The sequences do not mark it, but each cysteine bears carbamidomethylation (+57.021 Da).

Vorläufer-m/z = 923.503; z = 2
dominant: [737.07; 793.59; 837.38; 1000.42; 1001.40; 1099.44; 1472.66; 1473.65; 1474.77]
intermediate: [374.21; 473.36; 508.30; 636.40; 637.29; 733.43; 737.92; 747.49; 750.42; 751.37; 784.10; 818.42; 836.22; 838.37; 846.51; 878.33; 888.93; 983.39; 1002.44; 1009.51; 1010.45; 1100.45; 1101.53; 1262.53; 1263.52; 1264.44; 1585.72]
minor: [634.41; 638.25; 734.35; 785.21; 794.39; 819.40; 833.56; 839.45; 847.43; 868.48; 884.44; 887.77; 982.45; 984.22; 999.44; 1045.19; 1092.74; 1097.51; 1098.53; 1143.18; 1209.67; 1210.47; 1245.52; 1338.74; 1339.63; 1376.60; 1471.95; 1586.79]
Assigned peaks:
374.21 → b(3)
508.30 → y(4)
637.29 → y(5)
638.25 → y(5) M+1
737.07 → y(12)++
747.49 → b(6)
750.42 → y(6)
793.59 → y(13)++
818.42 → a(7)
837.38 → y(7)
838.37 → y(7) M+1
846.51 → b(7)
847.43 → b(7) M+1
982.45 → y(8)-H2O
983.39 → y(8)-NH3
984.22 → y(8)-NH3 M+1
1000.42 → y(8)
1001.40 → y(8) M+1
1009.51 → b(8)
1010.45 → b(8) M+1
1099.44 → y(9)
1100.45 → y(9) M+1
1209.67 → b(10)
1245.52 → y(10)-NH3
1262.53 → y(10)
1338.74 → b(11)
1339.63 → b(11) M+1
1472.66 → y(12)
1473.65 → y(12) M+1
1585.72 → y(13)
1586.79 → y(13) M+1
ID: LFLPLYVYSLENQDK[Label:2H(4)] 99%
Modifications: a SILAC label on K15 | Molecular formula: C88H128[2H]4N18O25 | Calculated mass: 1844.9862 Da

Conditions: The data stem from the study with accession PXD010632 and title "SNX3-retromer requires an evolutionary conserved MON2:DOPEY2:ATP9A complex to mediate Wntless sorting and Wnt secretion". Taxon: Homo sapiens. Protein digestion was performed with trypsin. Run on LTQ Orbitrap Velos, fragmented with CID. The fragment scans are low resolution (about ±0.5 m/z).